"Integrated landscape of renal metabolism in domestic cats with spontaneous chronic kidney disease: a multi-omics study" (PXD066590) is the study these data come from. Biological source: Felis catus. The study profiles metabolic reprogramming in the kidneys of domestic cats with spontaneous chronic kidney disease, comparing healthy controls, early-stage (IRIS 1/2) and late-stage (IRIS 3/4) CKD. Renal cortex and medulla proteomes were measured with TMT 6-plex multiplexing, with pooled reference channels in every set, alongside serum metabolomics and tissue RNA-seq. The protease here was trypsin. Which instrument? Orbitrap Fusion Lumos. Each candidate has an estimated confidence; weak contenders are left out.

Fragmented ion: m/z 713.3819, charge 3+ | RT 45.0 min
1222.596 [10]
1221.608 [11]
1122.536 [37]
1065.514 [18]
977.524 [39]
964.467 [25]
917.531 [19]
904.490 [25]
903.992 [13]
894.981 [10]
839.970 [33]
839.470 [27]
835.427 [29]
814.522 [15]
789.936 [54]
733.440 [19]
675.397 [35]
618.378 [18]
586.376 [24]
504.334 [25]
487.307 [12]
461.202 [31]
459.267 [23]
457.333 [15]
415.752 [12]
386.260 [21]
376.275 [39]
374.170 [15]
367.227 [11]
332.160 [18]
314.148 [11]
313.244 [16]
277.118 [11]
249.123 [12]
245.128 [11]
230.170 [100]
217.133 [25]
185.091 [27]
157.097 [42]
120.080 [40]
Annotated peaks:
* 376.275 = y1+ +K[TMT6plex]
* 504.334 = y2+ +Q
* 618.378 = y3+ +N
* 675.397 = y4+ +G
* 835.427 = y5+ +C[Carbamidomethyl]
* 964.467 = y6+ +E
* 1065.514 = y7+ +T
* 1122.536 = y8+ +G
* 1221.608 = y9+ +V
* 789.936 = y10++ +K[TMT6plex]
* 839.470 = y11++ +V
* 903.992 = y12++ +E
* 977.524 = y13++ +F
* 185.091 = b2+ +SP
* 332.160 = b3+ +F
* 461.202 = b4+ +E
* 917.531 = b6+ +VK[TMT6plex]
* 459.267 = b6++
* 487.307 = y2-NH3+
* 894.981 = y12-H2O++
* 314.148 = b3-H2O+
* 157.097 = a2+
* 217.133 = int PF-CO
* 245.128 = int PF
* 249.123 = int FE-CO
* 277.118 = int FE
* 374.170 = int PFE
* 457.333 = int VK[TMT6plex]
* 586.376 = int EVK[TMT6plex]
* 733.440 = int FEVK[TMT6plex]
* 120.080 = F immonium
* 230.170 = tag ion
* 839.970 = y11++ isotope
* 904.490 = y12++ isotope
Matches: {"SPFEVK[TMT6plex]VGTEC[Carbamidomethyl]GNQK[TMT6plex]": "firm, 99%"}
Mods: a TMT 6/10/11-plex tag on K6, carbamidomethylation on C11 and a TMT 6/10/11-plex tag on K15 | Formula: C87[13C]8H154N22[15N]2O29S | Precursor error: -0.2 ppm | Bond coverage: 13 of 14 | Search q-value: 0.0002